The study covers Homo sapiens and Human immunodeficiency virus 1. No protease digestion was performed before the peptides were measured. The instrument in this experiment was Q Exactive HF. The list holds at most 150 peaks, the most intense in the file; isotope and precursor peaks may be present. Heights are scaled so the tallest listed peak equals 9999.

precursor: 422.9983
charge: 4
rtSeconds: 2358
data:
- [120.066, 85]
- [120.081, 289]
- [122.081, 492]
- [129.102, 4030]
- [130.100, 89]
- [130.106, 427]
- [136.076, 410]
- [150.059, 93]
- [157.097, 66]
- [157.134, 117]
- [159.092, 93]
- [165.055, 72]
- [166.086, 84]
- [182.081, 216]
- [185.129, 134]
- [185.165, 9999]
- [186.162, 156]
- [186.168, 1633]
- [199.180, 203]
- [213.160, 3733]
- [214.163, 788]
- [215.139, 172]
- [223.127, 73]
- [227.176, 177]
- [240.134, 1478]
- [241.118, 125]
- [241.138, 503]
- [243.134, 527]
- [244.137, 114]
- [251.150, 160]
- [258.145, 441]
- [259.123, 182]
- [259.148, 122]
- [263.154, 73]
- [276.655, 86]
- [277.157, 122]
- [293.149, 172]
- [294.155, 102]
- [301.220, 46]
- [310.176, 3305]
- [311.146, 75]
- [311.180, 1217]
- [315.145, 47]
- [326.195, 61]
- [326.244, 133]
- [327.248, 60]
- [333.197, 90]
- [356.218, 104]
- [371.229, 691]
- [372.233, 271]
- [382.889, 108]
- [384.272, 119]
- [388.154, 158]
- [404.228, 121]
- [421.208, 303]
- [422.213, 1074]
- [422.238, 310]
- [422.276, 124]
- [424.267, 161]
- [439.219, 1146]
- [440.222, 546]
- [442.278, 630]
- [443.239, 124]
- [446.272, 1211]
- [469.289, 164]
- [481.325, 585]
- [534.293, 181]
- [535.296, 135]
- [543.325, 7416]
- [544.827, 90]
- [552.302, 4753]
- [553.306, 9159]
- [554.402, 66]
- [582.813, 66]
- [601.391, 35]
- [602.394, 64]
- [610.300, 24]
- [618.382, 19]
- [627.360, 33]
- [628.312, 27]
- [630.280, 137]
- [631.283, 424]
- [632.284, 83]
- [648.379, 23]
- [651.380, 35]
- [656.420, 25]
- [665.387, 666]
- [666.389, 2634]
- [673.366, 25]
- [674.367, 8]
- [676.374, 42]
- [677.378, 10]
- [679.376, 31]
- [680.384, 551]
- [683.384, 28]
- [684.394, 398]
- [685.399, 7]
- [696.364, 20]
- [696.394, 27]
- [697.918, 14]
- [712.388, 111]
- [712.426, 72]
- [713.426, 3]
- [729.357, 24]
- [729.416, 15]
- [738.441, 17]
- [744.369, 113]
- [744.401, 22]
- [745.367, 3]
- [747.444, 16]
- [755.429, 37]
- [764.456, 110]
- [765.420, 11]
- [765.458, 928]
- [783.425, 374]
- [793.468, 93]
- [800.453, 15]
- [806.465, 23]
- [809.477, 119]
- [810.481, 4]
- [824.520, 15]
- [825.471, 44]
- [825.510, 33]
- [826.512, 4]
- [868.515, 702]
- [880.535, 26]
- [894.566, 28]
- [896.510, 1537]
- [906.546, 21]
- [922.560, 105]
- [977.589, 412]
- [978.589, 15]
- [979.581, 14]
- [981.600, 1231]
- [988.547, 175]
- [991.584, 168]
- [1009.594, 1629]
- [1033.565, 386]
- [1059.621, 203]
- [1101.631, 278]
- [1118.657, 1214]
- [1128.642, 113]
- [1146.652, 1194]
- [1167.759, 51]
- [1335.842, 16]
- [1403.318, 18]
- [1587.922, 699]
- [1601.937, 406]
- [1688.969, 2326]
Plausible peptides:
1) SPRKGWALLHPGRLT [99%]
Modifications: none
Chemical formula: C77H125N25O18
Theoretical neutral mass: 1687.9634 Da
Error: +0.4 ppm
Matched intensity: 31%
Backbone bonds with an ion: 9 of 14
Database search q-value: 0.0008
Source protein: Multifunctional procollagen lysine hydroxylase and glycosyltransferase LH3 (PLOD3, O60568)
Residues whose order the peaks leave open: P2-K4, G5-W6, G12-L14
Fragment assignments: 120.066: y1 | 446.272: y4 | 543.325: y5 | 680.384: y6 | 793.468: y7 | 906.546: y8 | 977.589: y9 | 1601.937: y14 | 469.289: b4 | 712.388: b6 | 783.425: b7 | 896.510: b8 | 1009.594: b9 | 1146.652: b10 | 382.889: b10+++ | 215.139: y2-H2O | 666.389: y12-NH3++ | 765.420: b7-H2O | 991.584: b9-H2O | 1128.642: b10-H2O | 157.097: a2 | 684.394: a6 | 755.429: a7 | 868.515: a8 | 981.600: a9 | 1118.657: a10 | 1688.969: prec | 311.180: internal PGR | 315.145: internal GWA | 424.267: internal PGRL | 443.239: internal KGWA | 696.394: internal PRKGWA | 159.092: imm. W | 685.399: a6 13C | 978.589: y9 13C